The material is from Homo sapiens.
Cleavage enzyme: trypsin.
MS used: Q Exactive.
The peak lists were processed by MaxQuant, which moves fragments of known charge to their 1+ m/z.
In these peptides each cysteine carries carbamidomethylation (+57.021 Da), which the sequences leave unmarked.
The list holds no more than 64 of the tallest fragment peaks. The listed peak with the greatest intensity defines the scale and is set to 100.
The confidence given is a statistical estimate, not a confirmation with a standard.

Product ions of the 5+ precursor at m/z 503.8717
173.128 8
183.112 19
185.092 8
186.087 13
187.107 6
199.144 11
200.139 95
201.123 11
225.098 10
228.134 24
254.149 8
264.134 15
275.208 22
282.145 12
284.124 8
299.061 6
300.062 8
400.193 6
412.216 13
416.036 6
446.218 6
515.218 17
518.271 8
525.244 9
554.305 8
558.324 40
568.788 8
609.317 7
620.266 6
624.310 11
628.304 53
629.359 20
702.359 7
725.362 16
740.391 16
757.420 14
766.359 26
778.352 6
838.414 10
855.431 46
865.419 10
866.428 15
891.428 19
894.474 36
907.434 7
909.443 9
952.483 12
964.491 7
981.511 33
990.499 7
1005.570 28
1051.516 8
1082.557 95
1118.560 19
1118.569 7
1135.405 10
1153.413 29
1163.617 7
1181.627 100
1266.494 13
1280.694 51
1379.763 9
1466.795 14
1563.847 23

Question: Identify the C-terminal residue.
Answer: K, that is, lysine.

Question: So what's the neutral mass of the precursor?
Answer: 2514.322 Da, obtained as 5 × (m/z − 1.00728).

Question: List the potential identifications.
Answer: NILDRQDPPSVVVTSHQAPGEKK (secure)

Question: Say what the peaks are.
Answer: {"275.208": "y2", "558.324": "y5", "629.359": "y6", "757.420": "y7", "894.474": "y8", "981.511": "y9", "1082.557": "y10", "1181.627": "y11", "1280.694": "y12", "1379.763": "y13", "1466.795": "y14", "1563.847": "y15", "554.305": "y16^3+", "228.134": "b2", "855.431": "b7", "952.483": "b8", "568.788": "b10^2+", "964.491": "y9-NH3", "1163.617": "y11-H2O", "1118.560": "b10-H2O", "609.317": "b11-H2O^2+", "200.139": "a2", "173.128": "VT-CO internal", "183.112": "VT-H2O internal", "185.092": "PS internal", "187.107": "SV internal", "199.144": "VV internal", "201.123": "VT internal", "225.098": "SH internal", "264.134": "PPS-H2O internal", "282.145": "PPS internal", "284.124": "PGE internal", "400.193": "DRQ internal", "412.216": "PGEK internal", "515.218": "DRQD internal"}